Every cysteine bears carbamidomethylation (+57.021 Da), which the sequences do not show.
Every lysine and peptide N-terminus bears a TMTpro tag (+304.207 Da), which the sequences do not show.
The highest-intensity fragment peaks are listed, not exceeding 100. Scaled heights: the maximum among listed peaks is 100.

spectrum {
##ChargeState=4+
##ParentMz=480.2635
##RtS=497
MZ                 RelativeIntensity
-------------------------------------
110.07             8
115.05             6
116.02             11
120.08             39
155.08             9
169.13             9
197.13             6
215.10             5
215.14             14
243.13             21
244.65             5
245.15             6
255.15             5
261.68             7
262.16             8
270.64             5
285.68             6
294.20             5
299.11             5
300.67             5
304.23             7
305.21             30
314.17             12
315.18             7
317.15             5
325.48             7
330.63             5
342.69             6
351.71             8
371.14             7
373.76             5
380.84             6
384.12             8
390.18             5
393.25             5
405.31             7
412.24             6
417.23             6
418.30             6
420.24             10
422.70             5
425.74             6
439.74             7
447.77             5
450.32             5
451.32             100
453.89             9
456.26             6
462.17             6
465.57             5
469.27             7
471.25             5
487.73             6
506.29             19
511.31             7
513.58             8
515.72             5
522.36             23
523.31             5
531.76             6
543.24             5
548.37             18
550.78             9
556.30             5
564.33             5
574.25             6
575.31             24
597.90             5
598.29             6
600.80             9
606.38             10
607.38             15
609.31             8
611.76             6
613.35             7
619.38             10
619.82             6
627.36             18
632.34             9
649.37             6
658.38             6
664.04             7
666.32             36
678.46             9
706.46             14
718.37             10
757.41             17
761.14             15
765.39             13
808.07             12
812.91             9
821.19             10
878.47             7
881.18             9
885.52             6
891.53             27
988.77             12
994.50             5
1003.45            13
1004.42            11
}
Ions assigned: y1 +K = 451.32 | y2 +A = 522.36 | y2++ = 261.68 | y6++ = 456.26 | b2 +SN = 506.29 | b3 +C = 666.32 | b4 +V = 765.39 | b5 +L = 878.47 | internal LEA = 314.17 | internal AFGN = 390.18 | immonium F = 120.08 | cleaved tag = 305.21
Peptide candidates:
* SNCVLEAFGNAK [0.99]
Calculated mass: 1917.0275 Da
Precursor error: -1.4 ppm
Bonds covered: 7 of 11
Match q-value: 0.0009
Protein match: Unconventional myosin-Id (MYO1D, O94832)
Protein positions: 141-152
Protein's organism: Homo sapiens
Observed mass: 1917.025 Da
Order not fixed by the main ion series: S1-N2, A7-N10

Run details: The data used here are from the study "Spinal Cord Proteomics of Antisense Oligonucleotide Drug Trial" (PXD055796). Sample source (organism): Homo sapiens. Conditions of this sample: run type: fraction series; material: spinal cord tissue; extract: high-pH reversed-phase peptide fraction; fraction: 05. The enzyme used for digestion was trypsin. Acquisition: HCD on Orbitrap Astral.